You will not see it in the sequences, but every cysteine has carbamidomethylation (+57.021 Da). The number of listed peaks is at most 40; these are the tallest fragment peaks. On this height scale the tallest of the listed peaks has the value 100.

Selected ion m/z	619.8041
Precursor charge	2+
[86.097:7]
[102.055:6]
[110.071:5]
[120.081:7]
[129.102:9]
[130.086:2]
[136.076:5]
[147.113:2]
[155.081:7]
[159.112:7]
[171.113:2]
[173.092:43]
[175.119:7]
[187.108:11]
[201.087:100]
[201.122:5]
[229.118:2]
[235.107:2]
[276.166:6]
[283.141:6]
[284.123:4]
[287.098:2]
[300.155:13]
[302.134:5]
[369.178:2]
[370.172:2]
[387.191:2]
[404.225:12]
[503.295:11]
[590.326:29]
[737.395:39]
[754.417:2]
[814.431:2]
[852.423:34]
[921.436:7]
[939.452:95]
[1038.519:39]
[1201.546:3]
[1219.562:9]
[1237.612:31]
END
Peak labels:
- y1 +R, 175.119
- y2 +T, 276.166
- y3 +Q, 404.225
- y4 +V, 503.295
- y5 +S, 590.326
- y6 +F, 737.395
- y7 +D, 852.423
- y8 +S, 939.452
- y9 +V, 1038.519
- b2 +AE, 201.087
- b3 +V, 300.155
- b4 +S, 387.191
- y8-H2O, 921.436
- b4-H2O, 369.178
- a2, 173.092
- int. VS-CO, 159.112
- int. VS, 187.108
- int. EV-CO, 201.122
- int. EV, 229.118
- int. FS, 235.107
- int. VSD-H2O, 284.123
- int. VSD, 302.134
- E immonium, 102.055
- F immonium, 120.081
Putative peptide: AEVSDFSVQTR 0.99
Mods: none | Intensity explained: 84% | Bond coverage: 9 of 10 | Order not fixed by the main ion series: A1-E2

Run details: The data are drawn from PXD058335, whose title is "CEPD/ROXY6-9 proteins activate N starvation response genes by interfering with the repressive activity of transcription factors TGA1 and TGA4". The sample under study is from Arabidopsis thaliana. Recorded for this sample: strain: Col-0; material: root; treatment: biotin 150 µM, 1 h; extract: streptavidin pull-down of biotinylated proteins. Protein cleavage by trypsin. Tandem mass spectra were obtained on Q Exactive HF. Charge deconvolution was applied to those fragments whose charge was readable.